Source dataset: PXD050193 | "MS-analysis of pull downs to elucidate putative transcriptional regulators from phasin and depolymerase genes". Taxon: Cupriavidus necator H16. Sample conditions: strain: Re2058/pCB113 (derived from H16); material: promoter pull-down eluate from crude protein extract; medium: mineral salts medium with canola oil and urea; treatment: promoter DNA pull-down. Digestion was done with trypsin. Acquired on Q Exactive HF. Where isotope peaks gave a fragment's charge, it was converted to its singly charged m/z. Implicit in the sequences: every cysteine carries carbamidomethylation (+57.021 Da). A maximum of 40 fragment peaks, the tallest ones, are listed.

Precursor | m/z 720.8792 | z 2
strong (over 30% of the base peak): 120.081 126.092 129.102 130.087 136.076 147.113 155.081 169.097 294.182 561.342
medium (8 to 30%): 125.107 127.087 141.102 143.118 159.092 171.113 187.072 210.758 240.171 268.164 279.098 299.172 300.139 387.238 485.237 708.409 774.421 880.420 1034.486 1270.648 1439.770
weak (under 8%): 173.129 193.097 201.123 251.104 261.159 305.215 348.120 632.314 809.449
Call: [+42.0106]-KGAGEFTFPGLFK, 0.85; anything else, 0.15
Modified residues: acetylation on the N-terminus
Elemental formula: C70H101N15O18
Intensity explained: 63%
Cleavages seen: 9 of 12
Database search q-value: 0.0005
Neutral mass: 1439.744 Da
Stretches of unproven order: G2-A3, G4-E5, P9-G10
Assigned peaks: y1 147.11, y2 294.18, y5 561.34, y6 708.41, y7 809.45, y12 1270.65, b1 171.11, b3 299.17, b5 485.24, b8 880.42, b10 1034.49, y1-H2O 129.10, y1-NH3 130.09, a1 143.12, internal PG-CO 127.09, internal PG 155.08, internal GE 187.07, internal LF 261.16, internal PGL 268.16, F immonium 120.08